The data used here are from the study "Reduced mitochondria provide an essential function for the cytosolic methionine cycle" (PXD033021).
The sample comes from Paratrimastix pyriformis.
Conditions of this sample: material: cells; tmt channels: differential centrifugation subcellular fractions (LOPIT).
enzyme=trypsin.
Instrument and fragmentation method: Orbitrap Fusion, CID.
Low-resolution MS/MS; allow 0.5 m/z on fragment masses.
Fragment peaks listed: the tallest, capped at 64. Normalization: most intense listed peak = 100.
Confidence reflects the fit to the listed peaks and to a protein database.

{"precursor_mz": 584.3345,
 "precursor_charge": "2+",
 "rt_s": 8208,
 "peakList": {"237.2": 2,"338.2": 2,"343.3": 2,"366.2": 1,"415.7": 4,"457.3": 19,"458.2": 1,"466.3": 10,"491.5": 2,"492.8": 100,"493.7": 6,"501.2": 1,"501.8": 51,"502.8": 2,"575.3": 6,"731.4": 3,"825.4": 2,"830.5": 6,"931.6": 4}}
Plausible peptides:
1. [+229.1629]-IPYQVTAF | 0.90
Modifications: a TMT 6/10/11-plex tag on the N-terminus
Chemical formula: C54[13C]4H87N10[15N]O14
Precursor error: +0.5 ppm
Matched intensity: 9%
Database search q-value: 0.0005
Organism: Paratrimastix pyriformis
Annotated peaks: y_2 = 237.2; y_3 = 338.2; b_1 = 343.3; b_4 = 731.4; y_7 = 825.4; b_5 = 830.5; b_6 = 931.6